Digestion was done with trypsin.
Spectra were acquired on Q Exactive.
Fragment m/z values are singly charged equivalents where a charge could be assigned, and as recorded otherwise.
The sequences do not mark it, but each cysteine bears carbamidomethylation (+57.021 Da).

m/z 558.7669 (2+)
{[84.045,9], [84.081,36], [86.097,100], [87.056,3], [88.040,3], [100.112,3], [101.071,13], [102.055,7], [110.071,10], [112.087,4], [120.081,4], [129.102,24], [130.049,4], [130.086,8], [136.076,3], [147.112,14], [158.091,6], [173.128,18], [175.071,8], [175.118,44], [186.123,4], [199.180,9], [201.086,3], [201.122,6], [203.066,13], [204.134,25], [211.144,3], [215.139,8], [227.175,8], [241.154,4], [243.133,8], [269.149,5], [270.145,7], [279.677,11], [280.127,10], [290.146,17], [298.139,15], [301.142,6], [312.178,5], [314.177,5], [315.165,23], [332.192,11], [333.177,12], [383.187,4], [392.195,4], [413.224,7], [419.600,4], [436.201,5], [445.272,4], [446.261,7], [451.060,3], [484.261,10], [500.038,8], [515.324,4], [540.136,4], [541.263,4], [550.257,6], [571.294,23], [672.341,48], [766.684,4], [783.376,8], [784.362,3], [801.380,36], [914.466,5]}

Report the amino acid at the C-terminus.
R, that is, arginine.

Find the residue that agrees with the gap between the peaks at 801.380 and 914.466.
Gap: 113.086 | Match: leucine or isoleucine (L/I) | Residue mass: 113.084

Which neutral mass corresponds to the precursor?
Evaluating 2 × (m/z − 1.00728) gives 1115.519 Da.

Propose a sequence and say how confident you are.
DSLETSATHR
Assignment confidence: 0.99

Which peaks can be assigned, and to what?
y1 (175.12), y2 (312.18), y3 (413.22), y4 (484.26), y5 (571.29), y6 (672.34), y7 (801.38), y8 (914.47), b2 (203.07), y1-NH3 (158.09), y7-H2O (783.38), y7-NH3 (784.36), b3-H2O (298.14), a1 (88.04), a2 (175.07), precursor-NH3^2 (550.26), int. SL-CO (173.13), int. SL (201.12), int. LE-CO (215.14), int. LE (243.13), immonium E-H2O (84.05), immonium L/I (86.10), immonium E (102.06), immonium H (110.07), immonium R-NH3 (112.09)

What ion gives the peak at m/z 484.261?
Ion y4 is the peak at m/z 484.261: the last 4 residues (ATHR), charge 1+.

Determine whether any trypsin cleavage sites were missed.
No site was missed.

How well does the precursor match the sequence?
The calculated m/z equals 558.7676; accordingly, the error equals -1.3 ppm.

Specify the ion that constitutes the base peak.
m/z 86.097 represents immonium L/I, namely the immonium ion of leucine or isoleucine.